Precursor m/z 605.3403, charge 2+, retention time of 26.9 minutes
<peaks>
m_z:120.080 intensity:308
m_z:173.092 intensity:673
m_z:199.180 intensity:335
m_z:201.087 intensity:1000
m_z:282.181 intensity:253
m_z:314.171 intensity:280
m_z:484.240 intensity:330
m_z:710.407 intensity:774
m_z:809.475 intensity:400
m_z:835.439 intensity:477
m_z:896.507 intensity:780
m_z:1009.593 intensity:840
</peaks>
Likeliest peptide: AELSVLISYSK 0.99
Precursor error: +0.7 ppm; Intensity explained: 79%; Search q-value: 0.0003; Order not fixed by the main ion series: A1-E2, S8-K11
Matched peaks:
m/z 484.240: y(4)
m/z 710.407: y(6) +LI
m/z 809.475: y(7) +V
m/z 896.507: y(8) +S
m/z 1009.593: y(9) +L
m/z 201.087: b(2) +AE
m/z 314.171: b(3) +L
m/z 173.092: a(2)

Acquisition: Sample conditions: material: biological traces on historical clothing; extract: SDS-PAGE single band, trypsin digest. Digestion of the proteins employed trypsin. Measurements were performed with Orbitrap Astral as the instrument.